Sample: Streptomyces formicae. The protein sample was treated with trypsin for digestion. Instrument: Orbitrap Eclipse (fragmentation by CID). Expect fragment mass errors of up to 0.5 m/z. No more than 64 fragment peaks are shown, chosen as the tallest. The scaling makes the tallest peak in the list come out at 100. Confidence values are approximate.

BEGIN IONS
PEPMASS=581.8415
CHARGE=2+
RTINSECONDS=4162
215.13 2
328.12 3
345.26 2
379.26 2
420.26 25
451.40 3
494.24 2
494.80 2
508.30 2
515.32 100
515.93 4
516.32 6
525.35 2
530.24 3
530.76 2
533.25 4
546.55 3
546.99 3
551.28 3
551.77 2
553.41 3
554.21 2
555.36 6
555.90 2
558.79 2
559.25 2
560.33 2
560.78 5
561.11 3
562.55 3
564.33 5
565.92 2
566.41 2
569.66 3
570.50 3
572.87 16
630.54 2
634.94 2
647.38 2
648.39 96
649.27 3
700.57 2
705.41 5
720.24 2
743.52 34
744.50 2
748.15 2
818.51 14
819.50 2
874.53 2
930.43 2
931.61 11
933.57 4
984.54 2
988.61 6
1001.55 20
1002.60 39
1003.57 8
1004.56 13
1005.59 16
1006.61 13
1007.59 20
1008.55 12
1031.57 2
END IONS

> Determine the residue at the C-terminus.
Arginine, symbol R.

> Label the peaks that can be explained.
mz,ion
345.26,y3
515.32,y5
743.52,y7
420.26,b1
533.25,b2
648.39,b3
705.41,b4
818.51,b5
931.61,b6
988.61,b7
572.87,parent-H2O 2+
649.27,b3 iso1
744.50,y7 iso1
819.50,b5 iso1

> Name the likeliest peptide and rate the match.
[+304.2071]-DLDGIIGR
Reliability: confident

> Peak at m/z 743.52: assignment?
m/z 743.52 is identified as y7, representing the last 7 residues (LDGIIGR), charge 1+.

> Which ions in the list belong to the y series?
y3, y5 and y7.

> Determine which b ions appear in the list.
b1, b2, b3, b4, b5, b6 and b7.